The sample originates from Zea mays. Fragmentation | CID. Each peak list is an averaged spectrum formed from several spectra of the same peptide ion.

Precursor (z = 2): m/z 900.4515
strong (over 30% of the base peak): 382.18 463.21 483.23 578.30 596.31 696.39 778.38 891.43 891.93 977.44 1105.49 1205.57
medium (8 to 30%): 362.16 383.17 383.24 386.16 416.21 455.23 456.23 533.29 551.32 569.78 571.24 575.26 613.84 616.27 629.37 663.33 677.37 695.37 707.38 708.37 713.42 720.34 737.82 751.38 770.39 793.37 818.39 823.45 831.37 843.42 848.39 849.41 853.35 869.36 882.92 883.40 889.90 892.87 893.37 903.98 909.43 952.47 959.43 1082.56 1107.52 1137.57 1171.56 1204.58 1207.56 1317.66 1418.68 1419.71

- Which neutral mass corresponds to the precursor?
  From (m/z − 1.00728) × 2 we get 1798.888 Da.

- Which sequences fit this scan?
  MLHTIVQEQGSLDNSK
Estimated probability: 0.99
Runners-up: none close

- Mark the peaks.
  * 463.21 = y4
* 663.33 = y6 +SL
* 720.34 = y7 +G
* 848.39 = y8 +Q
* 977.44 = y9 +E
* 1105.49 = y10 +Q
* 1204.58 = y11 +V
* 1317.66 = y12 +I
* 1418.68 = y13 +T
* 778.38 = y14++ +H
* 382.18 = b3 +MLH
* 483.23 = b4 +T
* 596.31 = b5 +I
* 695.37 = b6 +V
* 823.45 = b7 +Q
* 952.47 = b8 +E
* 1137.57 = b10 +QG
* 831.37 = y8-NH3
* 959.43 = y9-H2O
* 578.30 = b5-H2O
* 677.37 = b6-H2O
* 1207.56 = b11-NH3
* 818.39 = b15-H2O++
* 455.23 = a4
* 891.43 = parent-H2O++
* 891.93 = parent-NH3++
* 386.16 = int. QEQ
* 1419.71 = y13 isotope

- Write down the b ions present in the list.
  b3, b4, b5, b6, b7, b8 and b10.

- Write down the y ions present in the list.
  y4, y6, y7, y8, y9, y10, y11, y12, y13 and y14.